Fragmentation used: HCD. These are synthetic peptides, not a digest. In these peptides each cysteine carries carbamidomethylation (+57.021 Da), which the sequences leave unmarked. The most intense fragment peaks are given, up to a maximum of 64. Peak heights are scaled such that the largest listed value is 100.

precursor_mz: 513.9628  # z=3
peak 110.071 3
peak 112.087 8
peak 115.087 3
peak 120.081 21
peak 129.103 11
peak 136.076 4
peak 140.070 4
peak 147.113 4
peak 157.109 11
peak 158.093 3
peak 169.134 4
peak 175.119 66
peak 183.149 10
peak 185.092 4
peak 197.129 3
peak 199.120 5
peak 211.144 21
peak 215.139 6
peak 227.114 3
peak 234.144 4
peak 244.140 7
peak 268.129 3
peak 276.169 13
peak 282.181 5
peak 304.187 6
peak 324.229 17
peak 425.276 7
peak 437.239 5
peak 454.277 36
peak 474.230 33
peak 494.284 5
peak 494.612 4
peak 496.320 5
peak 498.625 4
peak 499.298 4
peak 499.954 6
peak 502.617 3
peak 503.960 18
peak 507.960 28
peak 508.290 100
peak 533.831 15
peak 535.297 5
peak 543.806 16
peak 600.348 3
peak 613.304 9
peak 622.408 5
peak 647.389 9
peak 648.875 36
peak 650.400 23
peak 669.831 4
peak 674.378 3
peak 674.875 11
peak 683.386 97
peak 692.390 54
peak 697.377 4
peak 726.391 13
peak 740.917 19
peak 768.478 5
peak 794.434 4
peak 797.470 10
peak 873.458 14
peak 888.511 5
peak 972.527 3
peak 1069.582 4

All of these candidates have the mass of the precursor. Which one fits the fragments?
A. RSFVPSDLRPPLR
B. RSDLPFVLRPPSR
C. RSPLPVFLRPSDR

C - RSPLPVFLRPSDR. Ion matches (b and y): 5 for A, 5 for B and 13 for C.

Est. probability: 99%
Ion assignments: 112.087 (R-NH3 immonium), 120.081 (F immonium), 157.109 (y1-H2O), 158.093 (y1-NH3), 169.134 (int(PV-CO)), 175.119 (y1), 183.149 (int(PL-CO)), 185.092 (int(SP)), 197.129 (int(PV)), 211.144 (int(PL)), 227.114 (b2-NH3), 244.140 (b2), 276.169 (b5^2+), 454.277 (b4), 474.230 (y4), 507.960 (prec-H2O^3+), 508.290 (prec-NH3^3+), 533.831 (b9^2+), 535.297 (y9-NH3^2+), 543.806 (y9^2+), 600.348 (y10^2+), 613.304 (y5-NH3), 622.408 (a6), 648.875 (y11^2+), 650.400 (b6), 674.378 (b12-H2O^2+), 674.875 (b12-NH3^2+), 683.386 (b12^2+), 692.390 (y12^2+), 726.391 (y6-NH3), 797.470 (b7), 873.458 (y7-NH3), 972.527 (y8-NH3), 1069.582 (y9-NH3)